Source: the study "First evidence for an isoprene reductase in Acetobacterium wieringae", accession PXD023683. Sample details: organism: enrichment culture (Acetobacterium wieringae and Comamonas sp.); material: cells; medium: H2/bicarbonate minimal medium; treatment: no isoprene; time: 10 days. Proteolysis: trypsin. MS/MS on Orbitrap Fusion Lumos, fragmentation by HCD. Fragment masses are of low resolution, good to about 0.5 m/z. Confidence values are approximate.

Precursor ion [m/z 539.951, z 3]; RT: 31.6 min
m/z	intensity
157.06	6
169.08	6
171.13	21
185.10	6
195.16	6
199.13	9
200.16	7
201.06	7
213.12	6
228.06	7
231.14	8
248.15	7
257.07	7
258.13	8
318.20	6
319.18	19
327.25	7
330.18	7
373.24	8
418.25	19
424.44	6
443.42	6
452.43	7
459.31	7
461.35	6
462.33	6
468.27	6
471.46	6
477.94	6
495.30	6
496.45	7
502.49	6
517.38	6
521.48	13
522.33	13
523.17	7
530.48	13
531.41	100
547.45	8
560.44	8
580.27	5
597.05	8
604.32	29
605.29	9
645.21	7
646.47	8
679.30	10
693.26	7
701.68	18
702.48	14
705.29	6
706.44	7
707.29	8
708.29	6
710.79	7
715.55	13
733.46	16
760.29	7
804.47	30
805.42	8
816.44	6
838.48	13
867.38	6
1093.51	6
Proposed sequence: VVQVVNYHVFDGNK (very likely)
PTMs: none
Monoisotopic mass: 1616.8311 Da
Share of listed intensity explained: 17%
Bonds covered: 8 of 13
Measured neutral mass: 1616.831 Da
Order not shown by the fragments: N6-Y7, F10-D11, G12-K14
Peak identities: a2 = 171.13, b2 = 199.13, y3 = 318.20, b3 = 327.25, y9(2+) = 547.45, y5 = 580.27, y10(2+) = 597.05, y11(2+) = 646.47, y6 = 679.30, y12-18(2+) or y12-17(2+) = 701.68, y7 = 816.44, y9 = 1093.51